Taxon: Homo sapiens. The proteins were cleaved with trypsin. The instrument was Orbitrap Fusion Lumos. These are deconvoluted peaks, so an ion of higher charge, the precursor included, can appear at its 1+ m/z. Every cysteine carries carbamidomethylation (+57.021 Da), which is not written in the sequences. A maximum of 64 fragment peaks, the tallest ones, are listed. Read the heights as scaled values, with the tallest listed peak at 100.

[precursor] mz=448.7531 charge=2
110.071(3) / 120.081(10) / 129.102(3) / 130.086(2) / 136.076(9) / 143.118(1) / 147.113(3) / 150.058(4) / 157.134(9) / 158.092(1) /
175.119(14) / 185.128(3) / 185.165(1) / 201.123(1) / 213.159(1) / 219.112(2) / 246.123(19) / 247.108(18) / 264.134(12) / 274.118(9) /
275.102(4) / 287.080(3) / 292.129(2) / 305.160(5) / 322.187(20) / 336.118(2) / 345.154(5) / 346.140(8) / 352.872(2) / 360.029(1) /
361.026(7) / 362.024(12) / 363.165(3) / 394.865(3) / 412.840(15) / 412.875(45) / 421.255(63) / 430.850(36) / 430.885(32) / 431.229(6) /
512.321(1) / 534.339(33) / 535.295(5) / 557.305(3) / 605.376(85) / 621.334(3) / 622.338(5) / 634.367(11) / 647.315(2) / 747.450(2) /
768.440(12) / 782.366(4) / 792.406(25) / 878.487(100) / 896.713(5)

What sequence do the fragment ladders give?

The precursor at m/z 448.7531, charge 2+, has a neutral mass of 895.492 Da.

y series, read from the C-terminus, starting from water plus a proton (19.018):
y1 175.119: +156.101 = R
y2 322.187: +147.068 = F
y3 421.255: +99.068 = V
y4 534.339: +113.084 = L/I
y5 605.376: +71.037 = A
y6 768.440: +163.064 = Y
MH+ - last y ion: 128.06 = Q

b series, read from the N-terminus, beginning at a proton (1.007):
b2 292.129: +291.122 = a gap that could be Q + Y
b3 363.165: +71.036 = A

Answer: the peptide is QYAIVFR, with calculated mass 895.492 Da. These steps cannot tell L from I.

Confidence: 99%
Fragment ions: 605.376 (y5), 421.255 (y3), 534.339 (y4), 322.187 (y2), 175.119 (y1), 768.440 (y6), 264.134 (a2), 120.081 (imm. F), 157.134 (internal AI-CO), 136.076 (imm. Y), 274.118 (b2-H2O), 346.140 (b3-NH3), 305.160 (y2-NH3), 345.154 (b3-H2O), 275.102 (b2-NH3), 557.305 (b5-H2O), 185.128 (internal AI), 363.165 (b3), 292.129 (b2), 213.159 (internal IV), 158.092 (y1-NH3), 185.165 (internal IV-CO)